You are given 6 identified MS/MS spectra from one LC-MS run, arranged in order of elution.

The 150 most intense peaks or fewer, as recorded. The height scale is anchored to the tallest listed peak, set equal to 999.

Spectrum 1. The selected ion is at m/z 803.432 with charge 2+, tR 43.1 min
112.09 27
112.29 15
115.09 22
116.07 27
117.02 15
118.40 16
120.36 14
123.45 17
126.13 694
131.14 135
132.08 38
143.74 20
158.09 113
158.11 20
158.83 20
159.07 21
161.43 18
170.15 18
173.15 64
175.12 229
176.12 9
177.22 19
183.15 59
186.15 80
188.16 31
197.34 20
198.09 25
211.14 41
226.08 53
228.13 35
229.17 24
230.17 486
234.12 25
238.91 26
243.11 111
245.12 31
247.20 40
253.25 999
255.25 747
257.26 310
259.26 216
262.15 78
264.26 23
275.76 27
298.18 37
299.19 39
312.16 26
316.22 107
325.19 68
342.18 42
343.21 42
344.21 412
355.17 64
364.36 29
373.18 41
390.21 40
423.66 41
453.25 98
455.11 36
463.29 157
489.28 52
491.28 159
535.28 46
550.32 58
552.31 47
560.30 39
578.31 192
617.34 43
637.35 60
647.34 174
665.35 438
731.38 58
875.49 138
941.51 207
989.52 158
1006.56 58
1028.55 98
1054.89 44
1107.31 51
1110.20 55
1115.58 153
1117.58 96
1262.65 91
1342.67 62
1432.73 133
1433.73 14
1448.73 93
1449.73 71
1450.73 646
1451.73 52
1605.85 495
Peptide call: (tmt)-NFSSPINQVQSR
Reliability: very high
Assigned peaks: 112.09 [imm(R-NH3)], 126.13 [reporter ion], 131.14 [reporter ion], 158.09 [y1-NH3+], 175.12 [y1+], 176.12 [y1+ M+1], 230.17 [cleaved tag], 245.12 [y2-NH3+], 262.15 [y2+], 298.18 [int SPI], 316.22 [a1+], 325.19 [int PIN], 342.18 [int NQV], 344.21 [b1+], 373.18 [y3-NH3+], 390.21 [y3+], 453.25 [int PINQ], 463.29 [a2+], 489.28 [y4+], 491.28 [b2+], 550.32 [a3+], 552.31 [int PINQV], 560.30 [b3-H2O+], 578.31 [b3+], 617.34 [y5+], 637.35 [a4+], 647.34 [b4-H2O+], 665.35 [b4+], 731.38 [y6+], 875.49 [b6+], 941.51 [y8+], 989.52 [b7+], 1028.55 [y9+], 1115.58 [y10+], 1117.58 [b8+], 1262.65 [y11+], 1605.85 [prec+]

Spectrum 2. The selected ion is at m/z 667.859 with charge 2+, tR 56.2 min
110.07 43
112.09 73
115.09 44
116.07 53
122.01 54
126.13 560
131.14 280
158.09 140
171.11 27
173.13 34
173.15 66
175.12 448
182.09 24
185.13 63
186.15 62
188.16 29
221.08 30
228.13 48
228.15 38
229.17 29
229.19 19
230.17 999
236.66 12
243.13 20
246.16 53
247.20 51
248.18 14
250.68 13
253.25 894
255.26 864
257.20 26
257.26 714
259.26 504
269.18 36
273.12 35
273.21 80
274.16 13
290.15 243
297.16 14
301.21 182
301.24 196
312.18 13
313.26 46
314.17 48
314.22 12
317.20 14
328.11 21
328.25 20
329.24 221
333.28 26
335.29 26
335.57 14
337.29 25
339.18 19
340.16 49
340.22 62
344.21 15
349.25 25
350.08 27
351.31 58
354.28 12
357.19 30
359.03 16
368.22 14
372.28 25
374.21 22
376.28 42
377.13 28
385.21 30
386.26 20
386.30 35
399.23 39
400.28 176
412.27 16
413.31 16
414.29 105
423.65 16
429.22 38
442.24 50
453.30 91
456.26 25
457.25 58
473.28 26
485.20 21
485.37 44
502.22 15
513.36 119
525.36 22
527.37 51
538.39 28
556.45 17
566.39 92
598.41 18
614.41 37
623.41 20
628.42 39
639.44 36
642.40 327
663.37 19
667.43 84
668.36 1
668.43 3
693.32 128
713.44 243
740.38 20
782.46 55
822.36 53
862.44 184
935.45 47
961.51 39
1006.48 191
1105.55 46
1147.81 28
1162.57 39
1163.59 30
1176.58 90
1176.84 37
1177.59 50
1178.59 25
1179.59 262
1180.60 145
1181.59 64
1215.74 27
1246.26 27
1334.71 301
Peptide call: [+229.1629]-VALEAC[+45.9877]VQAR
Reliability: high
Assigned peaks: 112.09 [imm(R-NH3)], 126.13 [reporter ion], 131.14 [reporter ion], 158.09 [y1-NH3+], 175.12 [y1+], 230.17 [cleaved tag], 246.16 [y2+], 301.24 [a1+], 314.17 [int ALE], 329.24 [b1+], 350.08 [int EAC[+45.9877]], 357.19 [y3-NH3+], 372.28 [a2+], 374.21 [y3+], 377.13 [int C[+45.9877]VQ], 385.21 [int ALEA], 400.28 [b2+], 456.26 [y4-NH3+], 473.28 [y4+], 485.37 [a3+], 513.36 [b3+], 614.41 [a4+], 642.40 [b4+], 693.32 [y6+], 713.44 [b5+], 822.36 [y7+], 862.44 [b6+], 935.45 [y8+], 961.51 [b7+], 1006.48 [y9+], 1334.71 [prec+]

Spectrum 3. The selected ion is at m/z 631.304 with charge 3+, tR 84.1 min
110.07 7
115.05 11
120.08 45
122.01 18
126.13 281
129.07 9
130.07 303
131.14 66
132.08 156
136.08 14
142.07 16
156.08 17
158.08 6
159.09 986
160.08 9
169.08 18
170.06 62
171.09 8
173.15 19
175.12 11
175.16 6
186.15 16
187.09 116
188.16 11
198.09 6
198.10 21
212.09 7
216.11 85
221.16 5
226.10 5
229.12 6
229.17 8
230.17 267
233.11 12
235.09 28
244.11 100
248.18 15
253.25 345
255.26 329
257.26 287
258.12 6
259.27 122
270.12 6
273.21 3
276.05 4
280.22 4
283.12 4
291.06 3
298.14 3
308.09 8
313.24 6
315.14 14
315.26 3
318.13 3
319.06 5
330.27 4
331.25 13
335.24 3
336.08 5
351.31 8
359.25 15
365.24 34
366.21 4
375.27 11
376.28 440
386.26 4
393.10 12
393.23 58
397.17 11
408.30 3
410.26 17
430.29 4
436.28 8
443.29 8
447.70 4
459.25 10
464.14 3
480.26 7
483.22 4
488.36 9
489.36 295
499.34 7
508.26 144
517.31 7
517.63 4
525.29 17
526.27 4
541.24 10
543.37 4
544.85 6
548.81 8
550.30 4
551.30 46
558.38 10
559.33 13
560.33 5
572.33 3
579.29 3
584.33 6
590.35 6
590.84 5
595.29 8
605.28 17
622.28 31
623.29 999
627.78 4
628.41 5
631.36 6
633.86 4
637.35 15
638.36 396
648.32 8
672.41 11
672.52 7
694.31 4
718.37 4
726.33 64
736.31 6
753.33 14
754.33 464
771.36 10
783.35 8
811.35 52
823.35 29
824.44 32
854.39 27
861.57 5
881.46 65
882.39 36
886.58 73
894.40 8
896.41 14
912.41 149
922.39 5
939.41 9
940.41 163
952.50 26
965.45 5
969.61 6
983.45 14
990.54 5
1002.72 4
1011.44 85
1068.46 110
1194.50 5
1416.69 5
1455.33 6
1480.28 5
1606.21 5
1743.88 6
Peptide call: [+229.1629]-YDDMWAGWC[+45.9877]IK[+229.1629]
Reliability: high
Assigned peaks: 126.13 [reporter ion], 129.07 [int AG], 131.14 [reporter ion], 136.08 [imm(Y)], 159.09 [imm(W)], 216.11 [int GW-CO], 230.17 [cleaved tag], 244.11 [int GW], 258.12 [int WA], 308.09 [int WC[+45.9877]-CO], 315.14 [int WAG], 318.13 [int MW], 336.08 [int WC[+45.9877]], 359.25 [y1-NH3+], 365.24 [a1+], 376.28 [y1+], 393.10 [int GWC[+45.9877]], 393.23 [b1+], 464.14 [int AGWC[+45.9877]], 489.36 [y2+], 508.26 [b2+], 595.29 [a3+], 605.28 [b3-H2O+], 623.29 [b3+], 638.36 [y3+], 726.33 [a4+], 736.31 [b4-H2O+], 754.33 [b4+], 824.44 [y4+], 881.46 [y5+], 912.41 [a5+], 922.39 [b5-H2O+], 940.41 [b5+], 952.50 [y6+], 983.45 [a6+], 1011.44 [b6+], 1068.46 [b7+]

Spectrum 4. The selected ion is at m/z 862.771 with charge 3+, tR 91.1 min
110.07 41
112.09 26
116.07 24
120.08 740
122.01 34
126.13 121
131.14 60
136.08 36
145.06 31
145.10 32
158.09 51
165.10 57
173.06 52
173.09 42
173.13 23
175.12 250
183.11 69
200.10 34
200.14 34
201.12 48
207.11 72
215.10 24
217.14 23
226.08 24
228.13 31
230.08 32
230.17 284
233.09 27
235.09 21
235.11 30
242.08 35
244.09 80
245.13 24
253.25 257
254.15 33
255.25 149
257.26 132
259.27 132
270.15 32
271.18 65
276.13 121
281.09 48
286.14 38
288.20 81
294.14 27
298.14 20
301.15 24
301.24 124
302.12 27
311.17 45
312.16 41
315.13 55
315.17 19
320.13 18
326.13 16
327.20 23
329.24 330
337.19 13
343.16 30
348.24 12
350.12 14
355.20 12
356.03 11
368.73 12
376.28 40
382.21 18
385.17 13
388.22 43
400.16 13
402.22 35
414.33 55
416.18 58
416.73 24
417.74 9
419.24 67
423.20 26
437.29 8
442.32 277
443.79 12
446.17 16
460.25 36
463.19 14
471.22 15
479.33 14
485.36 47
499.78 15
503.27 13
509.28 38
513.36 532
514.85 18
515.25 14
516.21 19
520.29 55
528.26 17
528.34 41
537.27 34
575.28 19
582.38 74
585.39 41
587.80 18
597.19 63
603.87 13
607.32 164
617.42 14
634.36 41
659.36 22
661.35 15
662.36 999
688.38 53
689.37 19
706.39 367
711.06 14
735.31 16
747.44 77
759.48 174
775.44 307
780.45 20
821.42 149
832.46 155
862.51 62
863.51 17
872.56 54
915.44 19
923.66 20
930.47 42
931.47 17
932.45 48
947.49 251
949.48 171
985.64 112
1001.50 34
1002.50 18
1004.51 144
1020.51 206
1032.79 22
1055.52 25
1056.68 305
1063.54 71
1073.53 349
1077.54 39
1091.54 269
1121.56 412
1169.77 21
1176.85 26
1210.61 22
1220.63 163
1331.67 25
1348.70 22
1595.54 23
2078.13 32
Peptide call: [+229.1629]-VIAC[+45.9877]IGDGSFQVTAQDVSTMLR
Reliability: high
Assigned peaks: 112.09 [imm(R-NH3)], 120.08 [imm(F)], 126.13 [reporter ion], 131.14 [reporter ion], 145.06 [int GS], 145.10 [int TA-CO], 158.09 [y1-NH3+], 173.06 [int GD], 173.09 [int TA], 173.13 [int VT-CO], 175.12 [y1+], 183.11 [int VT-H2O], 200.10 [int AQ], 200.14 [int QV-CO], 201.12 [int VT], 207.11 [int SF-CO], 215.10 [int DV], 217.14 [int ML-CO], 228.13 [int QV], 230.08 [int GDG], 230.17 [cleaved tag], 233.09 [int TM], 235.11 [int SF], 244.09 [int QD], 245.13 [int ML], 271.18 [y2-NH3+], 276.13 [int FQ], 286.14 [int IGD], 288.20 [y2+], 301.15 [int TAQ], 301.24 [a1+], 302.12 [int STM-H2O], 315.13 [int AQD], 320.13 [int STM], 329.24 [b1+], 343.16 [int QDV], 402.22 [y3-NH3+], 414.33 [a2+], 416.18 [int TAQD], 419.24 [y3+], 442.32 [b2+], 485.36 [a3+], 503.27 [y4-NH3+], 513.36 [b3+], 520.29 [y4+], 607.32 [y5+], 634.36 [a4+], 662.36 [b4+], 688.38 [y6-H2O+], 689.37 [y6-NH3+], 706.39 [y6+], 747.44 [a5+], 775.44 [b5+], 821.42 [y7+], 832.46 [b6+], 932.45 [y8-NH3+], 947.49 [b7+], 949.48 [y8+], 1004.51 [b8+], 1020.51 [y9+], 1063.54 [a9+], 1073.53 [b9-H2O+], 1091.54 [b9+], 1121.56 [y10+], 1220.63 [y11+], 1331.67 [y12-NH3+], 1348.70 [y12+]

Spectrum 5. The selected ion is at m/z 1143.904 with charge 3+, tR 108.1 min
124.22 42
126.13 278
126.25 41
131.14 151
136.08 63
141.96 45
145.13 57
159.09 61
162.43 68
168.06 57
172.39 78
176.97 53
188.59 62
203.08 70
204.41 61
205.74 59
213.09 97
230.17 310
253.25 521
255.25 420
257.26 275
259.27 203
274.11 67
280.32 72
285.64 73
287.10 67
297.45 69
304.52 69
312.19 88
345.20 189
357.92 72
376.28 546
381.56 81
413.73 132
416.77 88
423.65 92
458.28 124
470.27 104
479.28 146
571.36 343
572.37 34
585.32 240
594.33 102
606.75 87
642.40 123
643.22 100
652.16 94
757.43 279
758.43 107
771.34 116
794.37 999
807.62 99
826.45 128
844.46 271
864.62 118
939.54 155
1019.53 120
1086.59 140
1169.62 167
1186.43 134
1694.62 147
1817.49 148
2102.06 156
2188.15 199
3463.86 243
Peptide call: [+229.1629]-DLIADSIETVMAAQWYDGNISIPGC[+45.9877]DK[+229.1629]
Reliability: high
Source protein: dihydroxy-acid dehydratase (KIW84_014941, A0A9D5BNY2)
Assigned peaks: 126.13 [reporter ion], 131.14 [reporter ion], 136.08 [imm(Y)], 159.09 [imm(W)], 230.17 [cleaved tag], 274.11 [int ADS], 287.10 [int DGN], 345.20 [b1+], 376.28 [y1+], 458.28 [b2+], 571.36 [b3+], 572.37 [b3+ M+1], 642.40 [b4+], 757.43 [b5+], 794.37 [y5+], 826.45 [b6-H2O+], 844.46 [b6+], 939.54 [b7-H2O+], 1086.59 [b8+], 1169.62 [b9-H2O+]

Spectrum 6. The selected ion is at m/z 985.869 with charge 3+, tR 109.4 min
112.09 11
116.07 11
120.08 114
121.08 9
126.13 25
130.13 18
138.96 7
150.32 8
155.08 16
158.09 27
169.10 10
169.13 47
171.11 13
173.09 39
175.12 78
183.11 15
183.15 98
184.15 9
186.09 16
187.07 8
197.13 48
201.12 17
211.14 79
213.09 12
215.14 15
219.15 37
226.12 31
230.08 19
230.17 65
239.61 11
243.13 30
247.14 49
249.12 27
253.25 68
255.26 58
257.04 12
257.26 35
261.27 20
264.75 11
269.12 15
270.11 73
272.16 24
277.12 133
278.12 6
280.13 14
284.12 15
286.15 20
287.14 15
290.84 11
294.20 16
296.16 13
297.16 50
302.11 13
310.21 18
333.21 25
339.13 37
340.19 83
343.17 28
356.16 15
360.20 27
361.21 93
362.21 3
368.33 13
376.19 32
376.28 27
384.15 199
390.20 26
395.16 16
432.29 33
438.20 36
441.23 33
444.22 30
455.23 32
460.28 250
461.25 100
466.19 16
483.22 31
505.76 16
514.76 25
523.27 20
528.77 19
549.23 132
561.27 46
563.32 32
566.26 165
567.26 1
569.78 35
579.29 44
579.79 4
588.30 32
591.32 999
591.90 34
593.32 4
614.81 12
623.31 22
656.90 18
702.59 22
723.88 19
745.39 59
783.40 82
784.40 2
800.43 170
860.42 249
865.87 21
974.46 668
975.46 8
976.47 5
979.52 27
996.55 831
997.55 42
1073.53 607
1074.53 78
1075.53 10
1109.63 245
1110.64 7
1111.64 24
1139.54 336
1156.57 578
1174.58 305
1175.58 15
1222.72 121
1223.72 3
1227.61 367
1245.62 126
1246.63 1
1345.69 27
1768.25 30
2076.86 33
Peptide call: (tmt)-MVMPGDNVTAVFELILPVPLETGQR
Reliability: very high
Source protein: Elongation factor Tu (KIW84_032255, A0A9D4XX16)
Assigned peaks: 112.09 [imm(R-NH3)], 120.08 [imm(F)], 121.08 [imm(F) M+1], 126.13 [reporter ion], 130.13 [reporter ion], 155.08 [int PG], 158.09 [y1-NH3+], 169.13 [int PV-CO], 171.11 [int AV], 173.09 [int TA], 175.12 [y1+], 183.11 [int VT-H2O], 183.15 [int LP-CO], 184.15 [int LP-CO M+1], 186.09 [int GQ], 197.13 [int PV], 201.12 [int VT], 211.14 [int LP], 215.14 [int EL-CO], 219.15 [int VF-CO], 230.08 [int DN], 230.17 [cleaved tag], 243.13 [int EL], 247.14 [int VF], 249.12 [int FE-CO], 270.11 [int PGD], 272.16 [int VTA], 277.12 [int FE], 278.12 [int FE M+1], 286.15 [y2-NH3+], 287.14 [y5-NH3++], 310.21 [int LPV], 333.21 [a1+], 340.19 [int PLE], 343.17 [y3-NH3+], 360.20 [y3+], 361.21 [b1+], 362.21 [b1+ M+1], 376.19 [int VFE], 384.15 [int PGDN], 390.20 [int FEL], 432.29 [a2+], 441.23 [int PLET], 444.22 [y4-NH3+], 460.28 [b2+], 461.25 [y4+], 483.22 [int PGDNV], 563.32 [a3+], 591.32 [b3+], 745.39 [b5+], 783.40 [y7-NH3+], 784.40 [y7-NH3+ M+1], 800.43 [y7+], 860.42 [b6+], 974.46 [b7+], 975.46 [b7+ M+1], 976.47 [b7+ M+2], 979.52 [y9-NH3+], 996.55 [y9+], 997.55 [y9+ M+1], 1073.53 [b8+], 1074.53 [b8+ M+1], 1075.53 [b8+ M+2], 1109.63 [y10+], 1110.64 [y10+ M+1], 1156.57 [b9-H2O+], 1174.58 [b9+], 1175.58 [b9+ M+1], 1222.72 [y11+], 1223.72 [y11+ M+1], 1227.61 [b10-H2O+], 1245.62 [b10+], 1246.63 [b10+ M+1]

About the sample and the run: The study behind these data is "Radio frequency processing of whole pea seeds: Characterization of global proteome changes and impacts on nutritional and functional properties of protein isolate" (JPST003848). organism=Lathyrus oleraceus subsp. oleraceus. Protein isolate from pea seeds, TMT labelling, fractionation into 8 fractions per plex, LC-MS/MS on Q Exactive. Conditions of this sample: material: seed protein isolate. Protease used: trypsin. What were the spectra measured on? Q Exactive.